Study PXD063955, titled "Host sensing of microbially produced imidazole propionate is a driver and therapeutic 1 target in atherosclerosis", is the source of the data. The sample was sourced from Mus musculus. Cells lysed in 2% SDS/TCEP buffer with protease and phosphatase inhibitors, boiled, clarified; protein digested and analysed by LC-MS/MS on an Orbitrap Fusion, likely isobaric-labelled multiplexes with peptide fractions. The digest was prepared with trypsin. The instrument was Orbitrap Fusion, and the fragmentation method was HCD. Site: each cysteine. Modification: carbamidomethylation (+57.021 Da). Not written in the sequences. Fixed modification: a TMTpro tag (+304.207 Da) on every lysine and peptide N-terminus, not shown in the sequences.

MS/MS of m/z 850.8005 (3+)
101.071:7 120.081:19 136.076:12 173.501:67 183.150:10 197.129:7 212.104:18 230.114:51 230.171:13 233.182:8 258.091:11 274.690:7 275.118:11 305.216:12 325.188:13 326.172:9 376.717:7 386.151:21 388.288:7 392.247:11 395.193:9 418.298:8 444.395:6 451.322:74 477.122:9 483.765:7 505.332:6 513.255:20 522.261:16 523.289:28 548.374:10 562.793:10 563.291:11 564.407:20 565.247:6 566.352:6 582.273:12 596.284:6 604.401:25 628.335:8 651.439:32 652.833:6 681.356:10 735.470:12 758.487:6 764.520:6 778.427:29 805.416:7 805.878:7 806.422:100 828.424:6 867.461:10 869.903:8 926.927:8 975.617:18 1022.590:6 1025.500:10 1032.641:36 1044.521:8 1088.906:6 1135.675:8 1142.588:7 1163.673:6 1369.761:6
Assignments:
mz,ion
451.32,y1 +K
564.41,y2 +I
651.44,y3 +S
764.52,y4 +L
975.62,y6 +PN
1032.64,y7 +G
392.25,b1 +S
523.29,b2 +M
806.42,b4 +PW
778.43,a4
325.19,PNL internal
386.15,PCQ internal
101.07,immonium Q
305.22,intact tag
Sequence: SMPWPCQLTIGPNLSIK, 90%
Modifications: only the fixed ones; Elemental formula: C103[13C]14H190N24[15N]4O30S2; Calculated mass: 2549.3995 Da; Error: -7.8 ppm; Matched intensity: 42%; Bond coverage: 9 of 16; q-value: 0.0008; Taxon: Mus musculus; Observed mass: 2549.380 Da; Residues the ladder does not order: P3-W4, P5-I10, P12-N13